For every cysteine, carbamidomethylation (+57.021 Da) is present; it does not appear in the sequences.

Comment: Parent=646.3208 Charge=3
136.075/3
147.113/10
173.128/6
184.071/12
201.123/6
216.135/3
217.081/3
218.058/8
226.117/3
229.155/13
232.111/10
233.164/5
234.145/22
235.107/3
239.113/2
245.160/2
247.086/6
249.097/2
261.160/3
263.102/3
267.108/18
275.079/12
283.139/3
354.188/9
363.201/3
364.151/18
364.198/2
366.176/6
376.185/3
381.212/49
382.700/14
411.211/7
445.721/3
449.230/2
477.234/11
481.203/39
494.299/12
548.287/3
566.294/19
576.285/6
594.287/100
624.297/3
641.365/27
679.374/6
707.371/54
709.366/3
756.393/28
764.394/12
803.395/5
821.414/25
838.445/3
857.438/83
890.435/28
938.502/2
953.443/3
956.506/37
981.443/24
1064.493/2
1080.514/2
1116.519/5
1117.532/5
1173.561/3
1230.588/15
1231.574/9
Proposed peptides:
  HEVDILGGCVTDFIFSK (0.99)
Chemical formula: C87H133N21O27S; Error: +0.3 ppm; Explained intensity: 85%; Cleavages seen: 15 of 16; Protein's organism: Nasonia vitripennis; Observed mass: 1935.941 Da; Stretches of unproven order: H1-E2
Peaks accounted for: 147.11 -> y1 | 173.13 -> int VT-CO | 201.12 -> int VT | 216.14 -> y2-H2O | 217.08 -> int TD | 218.06 -> int GC | 233.16 -> int FI-CO | 234.15 -> y2 | 235.11 -> int FS | 239.11 -> a2 | 249.10 -> b2-H2O | 261.16 -> int FI | 263.10 -> int DF | 267.11 -> b2 | 275.08 -> int GGC | 354.19 -> b6^2+ | 363.20 -> y3-H2O | 364.15 -> int TDF | 366.18 -> b3 | 376.19 -> int DFI | 381.21 -> y3 | 382.70 -> b7^2+ | 411.21 -> b8^2+ | 477.23 -> int TDFI | 481.20 -> b4 | 494.30 -> y4 | 566.29 -> a5 | 594.29 -> b5 | 641.37 -> y5 | 679.37 -> a6 | 707.37 -> b6 | 756.39 -> y6 | 764.39 -> b7 | 803.40 -> b8-H2O | 821.41 -> b8 | 857.44 -> y7 | 938.50 -> y8-H2O | 953.44 -> a9 | 956.51 -> y8 | 981.44 -> b9 | 1080.51 -> b10 | 1173.56 -> y10 | 1230.59 -> y11

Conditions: The sample is from Nasonia vitripennis. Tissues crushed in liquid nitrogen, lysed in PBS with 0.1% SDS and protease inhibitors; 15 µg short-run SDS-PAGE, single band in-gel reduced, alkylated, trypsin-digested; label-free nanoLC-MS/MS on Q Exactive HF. Digestion: trypsin. The measurements were made on Q Exactive HF.